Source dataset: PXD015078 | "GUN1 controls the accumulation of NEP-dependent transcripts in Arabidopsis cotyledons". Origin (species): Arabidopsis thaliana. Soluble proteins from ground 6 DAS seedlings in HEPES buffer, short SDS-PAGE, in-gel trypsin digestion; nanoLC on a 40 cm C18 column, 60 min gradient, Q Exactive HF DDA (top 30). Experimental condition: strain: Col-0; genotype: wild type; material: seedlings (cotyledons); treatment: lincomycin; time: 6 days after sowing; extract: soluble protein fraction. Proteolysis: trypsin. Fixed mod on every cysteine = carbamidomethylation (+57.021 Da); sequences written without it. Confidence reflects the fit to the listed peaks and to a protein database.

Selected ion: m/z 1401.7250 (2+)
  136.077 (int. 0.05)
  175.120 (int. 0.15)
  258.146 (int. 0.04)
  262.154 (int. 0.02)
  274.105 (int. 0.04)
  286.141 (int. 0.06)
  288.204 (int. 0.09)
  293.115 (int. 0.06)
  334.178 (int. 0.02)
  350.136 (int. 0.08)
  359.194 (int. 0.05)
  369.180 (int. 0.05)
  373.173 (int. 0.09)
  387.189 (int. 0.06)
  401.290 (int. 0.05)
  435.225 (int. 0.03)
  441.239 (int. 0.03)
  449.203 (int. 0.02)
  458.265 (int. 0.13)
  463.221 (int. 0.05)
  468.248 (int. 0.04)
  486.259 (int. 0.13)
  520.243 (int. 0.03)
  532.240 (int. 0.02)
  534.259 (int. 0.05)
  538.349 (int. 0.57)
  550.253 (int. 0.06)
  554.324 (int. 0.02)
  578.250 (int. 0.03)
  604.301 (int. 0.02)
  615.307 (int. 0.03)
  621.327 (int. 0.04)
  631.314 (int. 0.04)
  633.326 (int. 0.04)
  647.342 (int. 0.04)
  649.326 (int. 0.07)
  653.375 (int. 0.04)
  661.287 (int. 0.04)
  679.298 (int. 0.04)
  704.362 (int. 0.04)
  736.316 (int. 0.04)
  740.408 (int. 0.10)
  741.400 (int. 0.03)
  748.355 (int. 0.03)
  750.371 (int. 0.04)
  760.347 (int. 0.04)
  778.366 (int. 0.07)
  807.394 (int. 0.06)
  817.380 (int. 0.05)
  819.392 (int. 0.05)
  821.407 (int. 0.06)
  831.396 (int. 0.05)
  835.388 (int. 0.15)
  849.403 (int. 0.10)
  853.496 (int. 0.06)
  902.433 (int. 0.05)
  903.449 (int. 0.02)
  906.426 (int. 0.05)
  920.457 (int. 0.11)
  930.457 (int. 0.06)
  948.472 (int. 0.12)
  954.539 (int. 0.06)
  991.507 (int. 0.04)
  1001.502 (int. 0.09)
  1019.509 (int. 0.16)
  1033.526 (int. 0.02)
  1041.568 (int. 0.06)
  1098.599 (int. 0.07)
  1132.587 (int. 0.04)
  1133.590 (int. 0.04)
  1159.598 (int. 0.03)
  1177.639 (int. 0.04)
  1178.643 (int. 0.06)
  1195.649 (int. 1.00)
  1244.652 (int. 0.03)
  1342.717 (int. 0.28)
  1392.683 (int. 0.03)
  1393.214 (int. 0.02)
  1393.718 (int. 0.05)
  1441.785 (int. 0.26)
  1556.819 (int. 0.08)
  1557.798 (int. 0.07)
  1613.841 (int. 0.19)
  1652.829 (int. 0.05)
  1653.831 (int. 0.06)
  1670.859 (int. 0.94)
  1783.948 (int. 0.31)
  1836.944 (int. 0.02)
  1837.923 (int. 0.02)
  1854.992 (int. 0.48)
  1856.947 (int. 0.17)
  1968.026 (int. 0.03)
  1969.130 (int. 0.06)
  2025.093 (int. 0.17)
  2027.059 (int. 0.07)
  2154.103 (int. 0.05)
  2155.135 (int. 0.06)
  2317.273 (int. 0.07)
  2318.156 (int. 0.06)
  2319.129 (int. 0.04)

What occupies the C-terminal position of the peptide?
Arginine [R].

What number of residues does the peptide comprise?
27 residues.

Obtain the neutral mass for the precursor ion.
That works out to 2801.435 Da: (m/z − 1.00728) × 2.

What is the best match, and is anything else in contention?
1. VTDGIYEGIAIGGDVFPGSTLSDHILR | 99%

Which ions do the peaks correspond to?
175.12 y1; 288.20 y2; 401.29 y3; 538.35 y4; 653.38 y5; 740.41 y6; 853.50 y7; 954.54 y8; 1041.57 y9; 1098.60 y10; 1195.65 y11; 1342.72 y12; 1441.79 y13; 1556.82 y14; 1613.84 y15; 1670.86 y16; 1783.95 y17; 1854.99 y18; 2025.09 y20; 2154.10 y21; 373.17 b4; 486.26 b5; 649.33 b6; 778.37 b7; 835.39 b8; 948.47 b9; 1019.51 b10; 1132.59 b11; 1177.64 y11-H2O; 1652.83 y16-H2O; 1653.83 y16-NH3; 468.25 b5-H2O; 631.31 b6-H2O; 760.35 b7-H2O; 817.38 b8-H2O; 930.46 b9-H2O; 1001.50 b10-H2O; 458.27 a5; 621.33 a6; 750.37 a7; 807.39 a8; 1393.21 p-NH3 2+; 274.11 internal TDG; 286.14 internal DGI; 293.12 internal YE; 334.18 internal GIY; 350.14 internal YEG; 359.19 internal GSTL; 387.19 internal TDGI; 449.20 internal DGIY; 463.22 internal GIYE; 136.08 Y immonium; 1133.59 b11 13C; 1393.72 p-NH3 2+ 13C

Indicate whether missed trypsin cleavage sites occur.
No, none.

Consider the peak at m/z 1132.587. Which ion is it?
The ion at m/z 1132.587 is b11, corresponding to the first 11 residues (VTDGIYEGIAI), charge 1+.

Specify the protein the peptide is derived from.
ATP-citrate synthase beta chain protein 1 (ACLB-1, Q9C522), residues 190 to 216 (shared; other genes: 3).